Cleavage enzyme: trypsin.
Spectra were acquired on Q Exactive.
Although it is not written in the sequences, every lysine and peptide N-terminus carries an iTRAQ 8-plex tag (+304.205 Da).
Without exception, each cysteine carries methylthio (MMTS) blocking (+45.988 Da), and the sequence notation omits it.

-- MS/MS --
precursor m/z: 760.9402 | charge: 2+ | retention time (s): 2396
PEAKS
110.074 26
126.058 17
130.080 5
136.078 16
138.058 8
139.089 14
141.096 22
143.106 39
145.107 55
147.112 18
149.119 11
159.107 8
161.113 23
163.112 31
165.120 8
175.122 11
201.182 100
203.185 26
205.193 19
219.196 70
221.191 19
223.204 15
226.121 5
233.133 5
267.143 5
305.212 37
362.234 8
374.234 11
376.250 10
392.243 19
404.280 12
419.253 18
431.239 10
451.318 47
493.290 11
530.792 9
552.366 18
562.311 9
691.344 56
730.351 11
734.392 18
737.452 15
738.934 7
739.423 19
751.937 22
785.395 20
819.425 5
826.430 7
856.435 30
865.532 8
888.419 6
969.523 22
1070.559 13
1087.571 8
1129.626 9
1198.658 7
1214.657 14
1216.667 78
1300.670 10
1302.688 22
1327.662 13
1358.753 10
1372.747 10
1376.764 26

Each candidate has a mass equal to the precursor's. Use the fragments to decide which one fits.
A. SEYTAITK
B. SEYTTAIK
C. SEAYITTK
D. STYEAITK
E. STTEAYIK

(D)
Count the b and y ions that match: 8 for A, 5 for B, 6 for C, 10 for D and 5 for E.

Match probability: 99%
Explained peaks:
- 451.32: y1 +K
- 552.37: y2 +T
- 865.53: y5 +EAI
- 1129.63: y7 +TY
- 392.24: b1 +S
- 493.29: b2 +T
- 785.40: b4 +YE
- 856.44: b5 +A
- 969.52: b6 +I
- 1070.56: b7 +T
- 751.94: prec-H2O²⁺
- 136.08: imm Y
- 305.21: intact tag